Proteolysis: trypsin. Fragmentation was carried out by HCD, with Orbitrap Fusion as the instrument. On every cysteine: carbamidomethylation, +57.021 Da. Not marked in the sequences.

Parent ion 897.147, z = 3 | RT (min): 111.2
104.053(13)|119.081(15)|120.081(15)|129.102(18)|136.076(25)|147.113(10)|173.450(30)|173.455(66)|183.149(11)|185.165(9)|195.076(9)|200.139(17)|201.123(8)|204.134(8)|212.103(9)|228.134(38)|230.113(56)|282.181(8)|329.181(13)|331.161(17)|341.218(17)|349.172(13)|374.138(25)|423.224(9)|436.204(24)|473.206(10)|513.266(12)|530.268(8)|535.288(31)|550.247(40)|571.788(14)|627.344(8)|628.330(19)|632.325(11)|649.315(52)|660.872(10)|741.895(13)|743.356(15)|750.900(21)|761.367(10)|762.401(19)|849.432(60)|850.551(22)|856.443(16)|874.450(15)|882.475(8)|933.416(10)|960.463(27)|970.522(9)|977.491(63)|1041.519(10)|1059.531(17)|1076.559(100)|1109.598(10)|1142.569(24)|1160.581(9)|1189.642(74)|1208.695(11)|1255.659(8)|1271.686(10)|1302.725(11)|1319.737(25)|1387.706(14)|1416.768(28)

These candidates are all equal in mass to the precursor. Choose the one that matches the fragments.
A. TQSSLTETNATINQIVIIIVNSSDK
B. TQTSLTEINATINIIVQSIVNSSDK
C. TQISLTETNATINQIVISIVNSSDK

Best fit: B

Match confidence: 0.99
Ions assigned: 129.102 -> y1-H2O; 147.113 -> y1; 200.139 -> IN-CO internal; 201.123 -> SL internal; 212.103 -> b2-H2O; 228.134 -> IN internal; 230.113 -> b2; 329.181 -> TIN internal; 331.161 -> b3; 341.218 -> INI internal; 349.172 -> y3; 436.204 -> y4; 513.266 -> b5-H2O; 530.268 -> y10-NH3^2+; 550.247 -> y5; 632.325 -> b6; 649.315 -> y6; 743.356 -> b7-H2O; 761.367 -> b7; 762.401 -> y7; 849.432 -> y8; 856.443 -> b8-H2O; 874.450 -> b8; 960.463 -> y9-NH3; 977.491 -> y9; 1041.519 -> b10-H2O; 1059.531 -> b10; 1076.559 -> y10; 1142.569 -> b11-H2O; 1160.581 -> b11; 1189.642 -> y11; 1255.659 -> b12-H2O; 1302.725 -> y12; 1387.706 -> b13; 1416.768 -> y13